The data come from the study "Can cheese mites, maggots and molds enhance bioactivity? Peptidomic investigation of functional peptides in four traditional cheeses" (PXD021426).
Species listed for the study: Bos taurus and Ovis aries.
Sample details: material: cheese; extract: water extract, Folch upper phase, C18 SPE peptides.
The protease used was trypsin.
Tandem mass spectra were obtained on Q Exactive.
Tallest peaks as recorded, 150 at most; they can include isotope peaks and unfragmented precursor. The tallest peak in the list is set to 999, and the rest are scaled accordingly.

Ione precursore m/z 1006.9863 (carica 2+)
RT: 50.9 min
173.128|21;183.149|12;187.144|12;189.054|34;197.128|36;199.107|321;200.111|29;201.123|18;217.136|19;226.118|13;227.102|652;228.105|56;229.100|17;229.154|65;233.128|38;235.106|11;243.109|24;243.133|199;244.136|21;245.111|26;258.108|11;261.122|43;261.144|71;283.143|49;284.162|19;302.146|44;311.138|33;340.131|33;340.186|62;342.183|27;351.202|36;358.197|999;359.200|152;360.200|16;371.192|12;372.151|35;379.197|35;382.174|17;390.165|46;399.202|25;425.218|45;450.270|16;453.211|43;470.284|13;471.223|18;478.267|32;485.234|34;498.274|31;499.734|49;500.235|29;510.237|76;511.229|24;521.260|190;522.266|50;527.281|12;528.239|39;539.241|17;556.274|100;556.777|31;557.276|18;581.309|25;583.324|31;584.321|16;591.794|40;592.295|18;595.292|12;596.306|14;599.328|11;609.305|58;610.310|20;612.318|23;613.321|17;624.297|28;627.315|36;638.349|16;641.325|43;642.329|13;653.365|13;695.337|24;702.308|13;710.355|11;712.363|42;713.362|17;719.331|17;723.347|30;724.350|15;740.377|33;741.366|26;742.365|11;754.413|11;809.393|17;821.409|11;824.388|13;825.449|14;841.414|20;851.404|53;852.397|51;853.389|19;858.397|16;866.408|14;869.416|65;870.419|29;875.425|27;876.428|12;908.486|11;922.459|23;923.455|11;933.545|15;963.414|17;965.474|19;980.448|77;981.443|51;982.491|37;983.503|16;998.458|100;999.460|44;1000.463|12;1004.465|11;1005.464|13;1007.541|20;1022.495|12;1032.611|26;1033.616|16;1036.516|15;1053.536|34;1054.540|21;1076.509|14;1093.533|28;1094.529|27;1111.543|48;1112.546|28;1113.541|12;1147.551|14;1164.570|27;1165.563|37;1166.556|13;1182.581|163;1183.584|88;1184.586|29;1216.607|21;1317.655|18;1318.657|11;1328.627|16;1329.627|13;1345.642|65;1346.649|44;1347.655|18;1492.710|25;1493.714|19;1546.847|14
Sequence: EPMIGVNQELAYFYPEL [99%]
Modifications: none
Molecular formula: C94H137N19O28S
Mass error: -1.0 ppm
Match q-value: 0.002
From protein: Alpha-S1-casein (CSN1S1, P02662)
Neutral mass: 2011.958 Da
Peptide ends: one end was not made by the enzyme
Residues the ladder does not order: E1-P2, M3-I4, G5-V6, N7-Q8, E16-L17
Peak labels:
* 199.11 = a(2)
* 200.11 = a(2) isotope
* 227.10 = b(2)
* 228.11 = b(2) isotope
* 229.10 = int. PM
* 233.13 = int. YP-CO
* 235.11 = int. AY
* 243.11 = int. NQ
* 243.13 = y(2)-H2O
* 244.14 = y(2)-H2O isotope
* 258.11 = int. QE
* 261.12 = int. YP
* 261.14 = y(2)
* 283.14 = int. YF-CO
* 311.14 = int. YF
* 340.13 = b(3)-H2O
* 340.19 = y(3)-H2O
* 342.18 = int. PMI
* 358.20 = y(3)
* 359.20 = y(3) isotope
* 360.20 = y(3) 2nd isotope
* 371.19 = int. QEL
* 372.15 = int. NQE
* 382.17 = int. AYF
* 390.17 = int. YPE
* 399.20 = int. PMIG
* 453.21 = b(4)-H2O
* 471.22 = b(4)
* 485.23 = int. NQEL
* 498.27 = int. PMIGV
* 510.24 = b(5)-H2O
* 521.26 = y(4)
* 522.27 = y(4) isotope
* 609.31 = b(6)-H2O
* 610.31 = b(6)-H2O isotope
* 612.32 = int. PMIGVN
* 613.32 = int. PMIGVN isotope
* 627.32 = b(6)
* 723.35 = b(7)-H2O
* 724.35 = b(7)-H2O isotope
* 851.40 = b(8)-H2O
* 852.40 = b(8)-NH3
* 869.42 = b(8)
* 870.42 = b(8) isotope
* 980.45 = b(9)-H2O
* 981.44 = b(9)-H2O isotope
* 998.46 = b(9)
* 999.46 = b(9) isotope
* 1000.46 = b(9) 2nd isotope
* 1093.53 = b(10)-H2O
* 1094.53 = b(10)-H2O isotope
* 1111.54 = b(10)
* 1112.55 = b(10) isotope
* 1113.54 = b(10) 2nd isotope
* 1164.57 = b(11)-H2O
* 1165.56 = b(11)-NH3
* 1166.56 = b(11)-NH3 isotope
* 1182.58 = b(11)
* 1183.58 = b(11) isotope
* 1184.59 = b(11) 2nd isotope
* 1317.66 = a(12)
* 1318.66 = a(12) isotope
* 1328.63 = b(12)-NH3
* 1329.63 = b(12)-NH3 isotope
* 1345.64 = b(12)
* 1346.65 = b(12) isotope
* 1347.66 = b(12) 2nd isotope
* 1492.71 = b(13)
* 1493.71 = b(13) isotope